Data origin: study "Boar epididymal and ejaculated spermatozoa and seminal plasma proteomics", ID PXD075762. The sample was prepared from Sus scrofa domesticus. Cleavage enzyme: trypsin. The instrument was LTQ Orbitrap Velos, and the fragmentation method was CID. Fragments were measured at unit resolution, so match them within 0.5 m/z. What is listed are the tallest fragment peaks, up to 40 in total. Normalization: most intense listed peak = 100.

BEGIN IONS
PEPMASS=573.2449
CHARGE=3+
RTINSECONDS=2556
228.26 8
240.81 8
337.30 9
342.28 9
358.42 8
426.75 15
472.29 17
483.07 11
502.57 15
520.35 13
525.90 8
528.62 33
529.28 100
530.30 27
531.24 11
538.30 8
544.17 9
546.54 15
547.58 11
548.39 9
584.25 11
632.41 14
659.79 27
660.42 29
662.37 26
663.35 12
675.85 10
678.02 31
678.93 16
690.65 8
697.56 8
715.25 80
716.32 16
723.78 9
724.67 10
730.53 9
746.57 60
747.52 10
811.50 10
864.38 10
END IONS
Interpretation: (fo)-NEKFDFGHWGHC(cam)R, strong
Elemental formula: C76H100N24O21S | Monoisotopic mass: 1716.7216 Da | Explained intensity: 49% | Bond coverage: 8 of 12 | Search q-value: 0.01 | Measured neutral mass: 1716.713 Da
Labelled peaks:
472.29 → y3 +HC(cam)R
529.28 → y4 +G
715.25 → y5 +W
358.42 → y5^2+
426.75 → y6^2+ +H
528.62 → y8^2+ +FG
659.79 → y10^2+ +FD
723.78 → y11^2+ +K
525.90 → y12^3+ +E
662.37 → b5
502.57 → b8^2+ +FGH
663.35 → b5 isotope
716.32 → y5 isotope